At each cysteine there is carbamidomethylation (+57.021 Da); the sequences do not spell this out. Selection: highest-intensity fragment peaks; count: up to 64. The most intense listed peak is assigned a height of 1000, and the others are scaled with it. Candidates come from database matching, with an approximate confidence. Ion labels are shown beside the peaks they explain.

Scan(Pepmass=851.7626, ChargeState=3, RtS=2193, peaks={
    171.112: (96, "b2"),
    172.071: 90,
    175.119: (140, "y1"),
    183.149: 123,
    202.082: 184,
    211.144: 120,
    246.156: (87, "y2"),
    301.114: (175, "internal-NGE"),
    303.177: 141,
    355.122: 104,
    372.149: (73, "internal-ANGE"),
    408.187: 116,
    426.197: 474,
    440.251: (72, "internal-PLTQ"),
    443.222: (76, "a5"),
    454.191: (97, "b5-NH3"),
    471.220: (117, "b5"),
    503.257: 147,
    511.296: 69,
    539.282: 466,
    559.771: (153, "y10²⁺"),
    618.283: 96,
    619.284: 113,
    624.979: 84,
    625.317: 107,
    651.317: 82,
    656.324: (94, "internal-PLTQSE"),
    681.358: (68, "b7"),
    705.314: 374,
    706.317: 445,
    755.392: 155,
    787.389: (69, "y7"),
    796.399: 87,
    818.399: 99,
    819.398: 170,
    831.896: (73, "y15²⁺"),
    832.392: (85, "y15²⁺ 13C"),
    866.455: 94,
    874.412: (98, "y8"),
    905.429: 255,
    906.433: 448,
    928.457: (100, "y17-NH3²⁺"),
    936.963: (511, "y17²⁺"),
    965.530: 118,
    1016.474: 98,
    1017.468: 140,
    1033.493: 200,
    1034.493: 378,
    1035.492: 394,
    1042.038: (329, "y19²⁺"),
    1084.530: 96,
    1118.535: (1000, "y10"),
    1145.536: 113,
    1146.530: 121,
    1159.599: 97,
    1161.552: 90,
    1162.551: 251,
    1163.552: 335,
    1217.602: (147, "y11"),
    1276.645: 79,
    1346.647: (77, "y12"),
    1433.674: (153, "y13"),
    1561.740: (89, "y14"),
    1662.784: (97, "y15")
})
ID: VANGEPLPLTQSEVPFSGHAFEAR
How sure: confident, 99%
Chemical formula: C114H173N31O36 | Calculated mass: 2552.2660 Da | Intensity explained: 36% | Bonds covered: 13 of 23 | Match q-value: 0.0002 | Order taken from the database: V1-A2, N3-E5, P6-L7, P8-L9, P15-F16, G18-E22

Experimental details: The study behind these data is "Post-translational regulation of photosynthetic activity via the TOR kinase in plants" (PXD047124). Organism(s): Nicotiana benthamiana. Conditions of this sample: material: leaf; treatment: biotin labelling; time: 30 min; extract: streptavidin enrichment of biotinylated proteins. Digest: trypsin. How were the spectra acquired? On Q Exactive, using HCD.